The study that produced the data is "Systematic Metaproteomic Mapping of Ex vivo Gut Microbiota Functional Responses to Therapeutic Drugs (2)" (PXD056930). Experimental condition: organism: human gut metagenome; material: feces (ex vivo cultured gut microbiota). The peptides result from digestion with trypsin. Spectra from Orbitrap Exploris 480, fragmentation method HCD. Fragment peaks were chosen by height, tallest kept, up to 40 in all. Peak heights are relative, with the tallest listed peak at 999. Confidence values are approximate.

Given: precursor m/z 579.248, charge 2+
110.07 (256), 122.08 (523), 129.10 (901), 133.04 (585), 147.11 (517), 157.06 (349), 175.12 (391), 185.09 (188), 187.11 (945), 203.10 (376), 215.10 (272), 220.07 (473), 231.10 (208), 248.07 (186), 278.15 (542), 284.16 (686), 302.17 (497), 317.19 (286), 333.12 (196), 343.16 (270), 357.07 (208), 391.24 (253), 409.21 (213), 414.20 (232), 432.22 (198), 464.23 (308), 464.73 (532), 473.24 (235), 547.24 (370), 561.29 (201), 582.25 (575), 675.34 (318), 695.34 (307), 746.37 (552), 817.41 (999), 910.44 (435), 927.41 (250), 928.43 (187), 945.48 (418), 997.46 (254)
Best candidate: C[Carbamidomethyl]SGSAITC[Carbamidomethyl]SSK (confident)
Mods: carbamidomethylation on C1 and carbamidomethylation on C8
Monoisotopic mass: 1156.4853 Da
Explained intensity: 27%
Bonds covered: 5 of 10
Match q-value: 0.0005
Peptide ends: one end was not made by the enzyme
Order taken from the database: G3-A5, T7-S10
Annotation:
110.07 256 ?
122.08 523 ?
129.10 901 y1-H2O
133.04 585 a1
147.11 517 y1
157.06 349 ?
175.12 391 ?
185.09 188 ?
187.11 945 ?
203.10 376 ?
215.10 272 ?
220.07 473 a2
231.10 208 ?
248.07 186 b2
278.15 542 ?
284.16 686 ?
302.17 497 ?
317.19 286 ?
333.12 196 ?
343.16 270 ?
357.07 208 ?
391.24 253 ?
409.21 213 ?
414.20 232 ?
432.22 198 ?
464.23 308 ?
464.73 532 ?
473.24 235 ?
547.24 370 ?
561.29 201 ?
582.25 575 y5
675.34 318 ?
695.34 307 y6
746.37 552 ?
817.41 999 ?
910.44 435 y9
927.41 250 ?
928.43 187 ?
945.48 418 ?
997.46 254 y10